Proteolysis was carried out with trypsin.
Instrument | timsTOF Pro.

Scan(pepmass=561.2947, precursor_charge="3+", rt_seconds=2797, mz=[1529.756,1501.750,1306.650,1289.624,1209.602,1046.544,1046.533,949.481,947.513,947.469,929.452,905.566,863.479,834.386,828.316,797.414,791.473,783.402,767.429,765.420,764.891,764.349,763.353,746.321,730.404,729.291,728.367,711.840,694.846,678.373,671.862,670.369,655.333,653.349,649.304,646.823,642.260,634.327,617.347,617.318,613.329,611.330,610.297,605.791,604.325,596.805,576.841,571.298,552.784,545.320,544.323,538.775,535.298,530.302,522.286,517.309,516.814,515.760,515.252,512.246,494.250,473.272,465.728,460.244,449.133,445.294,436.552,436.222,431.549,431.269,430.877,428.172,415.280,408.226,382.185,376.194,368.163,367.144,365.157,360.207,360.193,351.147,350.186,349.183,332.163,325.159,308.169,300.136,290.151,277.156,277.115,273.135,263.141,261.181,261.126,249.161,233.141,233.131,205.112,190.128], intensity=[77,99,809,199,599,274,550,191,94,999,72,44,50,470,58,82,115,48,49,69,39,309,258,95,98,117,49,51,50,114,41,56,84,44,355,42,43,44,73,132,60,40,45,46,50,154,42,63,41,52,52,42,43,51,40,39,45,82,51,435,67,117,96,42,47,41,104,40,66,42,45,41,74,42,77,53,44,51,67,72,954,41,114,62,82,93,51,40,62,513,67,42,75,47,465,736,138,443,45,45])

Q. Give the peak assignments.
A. y3 (349.183), y4 (512.246), y5 (649.304), y5++ (325.159), y6 (763.353), y6++ (382.185), y7 (834.386), y8 (947.469), y9 (1046.533), y10 (1209.602), y11 (1306.650), y11+++ (436.222), b2 (277.156), b4 (473.272), y6-NH3 (746.321), y8-H2O (929.452), y8-NH3++ (465.728), y9-NH3++ (515.252), y11-NH3 (1289.624), y12-NH3++ (694.846), a2 (249.161), int. YV (263.141), int. YVP (360.193)

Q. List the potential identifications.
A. IYVPYVIANHYSSR [very high]